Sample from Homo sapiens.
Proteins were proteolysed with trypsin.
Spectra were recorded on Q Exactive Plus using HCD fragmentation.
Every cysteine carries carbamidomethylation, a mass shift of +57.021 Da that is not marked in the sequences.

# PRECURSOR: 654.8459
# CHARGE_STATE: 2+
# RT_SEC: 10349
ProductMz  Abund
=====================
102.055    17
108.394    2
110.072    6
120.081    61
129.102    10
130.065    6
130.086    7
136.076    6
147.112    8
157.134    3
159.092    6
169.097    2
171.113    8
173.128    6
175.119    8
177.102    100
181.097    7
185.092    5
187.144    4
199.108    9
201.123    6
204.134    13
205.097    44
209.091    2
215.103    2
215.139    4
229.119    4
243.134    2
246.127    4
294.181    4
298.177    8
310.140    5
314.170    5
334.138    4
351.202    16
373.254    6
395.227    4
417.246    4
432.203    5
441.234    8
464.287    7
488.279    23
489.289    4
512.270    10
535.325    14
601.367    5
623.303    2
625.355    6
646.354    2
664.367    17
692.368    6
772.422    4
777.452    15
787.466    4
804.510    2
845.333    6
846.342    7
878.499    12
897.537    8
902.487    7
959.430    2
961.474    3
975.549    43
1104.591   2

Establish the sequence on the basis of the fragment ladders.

Precursor m/z = 654.8459, charge = 2+, neutral mass = 1307.677 Da.

From a start of water plus a proton (19.018), the y ions read from the C-terminal end:
y1 147.112: +128.094 = K
y2 204.134: +57.022 = G
y3 351.202: +147.068 = F
y4 464.287: +113.085 = L/I
y5 535.325: +71.038 = A
y6 664.367: +129.042 = E
y7 777.452: +113.085 = L/I
y8 878.499: +101.047 = T
y9 975.549: +97.050 = P
y10 1104.591: +129.042 = E
Between the last y ion and the whole peptide (MH+): 204.09 = a gap that could be F + G

b series (read from the N-terminus; start 1.007, a proton):
b2 205.097: +204.090 = a gap that could be F + G
b3 334.138: +129.041 = E

Result: <204.090>EPTLEALFGK, incomplete where a mass is shown. L = Leu or Ile.

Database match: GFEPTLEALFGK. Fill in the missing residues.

Gap 204.090 -> GF (204.090)
Whole peptide: calculated 1307.676 Da, measured 1307.677.

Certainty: 0.99
Peak labels: [(147.11, "y1"), (204.13, "y2"), (351.20, "y3"), (464.29, "y4"), (535.33, "y5"), (664.37, "y6"), (777.45, "y7"), (878.50, "y8"), (975.55, "y9"), (488.28, "y9(2+)"), (1104.59, "y10"), (205.10, "b2"), (334.14, "b3"), (129.10, "y1-H2O"), (130.09, "y1-NH3"), (646.35, "y6-H2O"), (177.10, "a2"), (171.11, "int PT-CO"), (181.10, "int PT-H2O"), (187.14, "int TL-CO"), (199.11, "int PT"), (215.14, "int TL"), (243.13, "int LE"), (314.17, "int LEA"), (441.23, "int EPTL"), (512.27, "int PTLEA"), (625.36, "int PTLEAL"), (102.06, "imm. E"), (120.08, "imm. F")]